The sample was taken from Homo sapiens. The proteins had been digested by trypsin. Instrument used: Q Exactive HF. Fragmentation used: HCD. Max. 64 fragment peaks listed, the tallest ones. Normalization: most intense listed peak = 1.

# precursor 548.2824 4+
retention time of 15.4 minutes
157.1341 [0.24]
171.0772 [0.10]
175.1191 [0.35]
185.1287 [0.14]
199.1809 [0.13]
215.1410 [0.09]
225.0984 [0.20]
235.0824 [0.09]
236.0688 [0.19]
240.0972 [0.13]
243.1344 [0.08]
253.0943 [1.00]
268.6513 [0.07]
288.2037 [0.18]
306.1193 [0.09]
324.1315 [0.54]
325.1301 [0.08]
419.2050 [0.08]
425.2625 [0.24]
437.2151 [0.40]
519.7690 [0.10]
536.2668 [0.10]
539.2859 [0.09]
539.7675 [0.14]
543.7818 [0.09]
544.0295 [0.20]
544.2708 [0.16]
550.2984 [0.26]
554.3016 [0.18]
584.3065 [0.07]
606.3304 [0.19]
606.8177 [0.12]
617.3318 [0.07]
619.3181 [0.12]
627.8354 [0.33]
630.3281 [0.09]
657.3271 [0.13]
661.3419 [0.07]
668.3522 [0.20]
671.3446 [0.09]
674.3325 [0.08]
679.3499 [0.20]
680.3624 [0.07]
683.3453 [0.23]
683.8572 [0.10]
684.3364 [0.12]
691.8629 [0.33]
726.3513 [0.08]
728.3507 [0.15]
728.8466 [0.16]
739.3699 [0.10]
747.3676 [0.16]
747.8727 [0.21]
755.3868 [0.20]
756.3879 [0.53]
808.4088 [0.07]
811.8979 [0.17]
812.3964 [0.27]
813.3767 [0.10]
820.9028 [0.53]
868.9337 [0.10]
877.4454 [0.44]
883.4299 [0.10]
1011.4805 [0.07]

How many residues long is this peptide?
18 residues in total.

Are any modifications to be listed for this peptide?
Reportable modification: yes; dimethylation on K10.

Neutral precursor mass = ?
The calculation (m/z − 1.00728) × 4 returns 2189.100 Da.

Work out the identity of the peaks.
{"y1 +R": 175.1191, "y2 +L": 288.2037, "y3 +H": 425.2625, "y4 +E": 554.3016, "y5 +N": 668.3522, "y6 +S": 755.3868, "y7 +Q": 883.4299, "y8 +Q": 1011.4805, "y9(2+) +K[+28.0313]": 584.3065, "y10(2+) +S": 627.8354, "y11(2+) +Q": 691.8629, "y12(2+) +E": 756.3879, "y13(2+) +E": 820.9028, "y14(2+) +L": 877.4454, "b2 +DH": 253.0943, "b3 +A": 324.1315, "b4 +L": 437.2151, "b5 +L": 550.2984, "b6 +E": 679.3499, "y4-18(2+)": 268.6513, "y10-17(2+)": 619.3181, "y11-17(2+)": 683.3453, "y12-18(2+)": 747.3676, "y12-17(2+)": 747.8727, "y13-18(2+)": 811.8979, "y13-17(2+)": 812.3964, "y14-17(2+)": 868.9337, "b2-18": 235.0824, "b3-18": 306.1193, "b4-18": 419.2050, "b6-18": 661.3419, "a2": 225.0984, "precursor-18(4+)": 543.7818, "precursor-17(4+)": 544.0295, "int(AL-28)": 157.1341, "int(AL)": 185.1287, "int(LE-28)": 215.1410, "int(LE)": 243.1344}

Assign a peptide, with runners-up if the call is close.
DHALLEEQSK[+28.0313]QQSNEHLR, good

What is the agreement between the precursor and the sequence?
With a calculated m/z of 548.2779, the error comes to +8.2 ppm.

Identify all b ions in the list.
b2, b3, b4, b5 and b6.

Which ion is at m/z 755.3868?
The ion y6 gives the peak at m/z 755.3868; it corresponds to the last 6 residues (SNEHLR), charge 1+.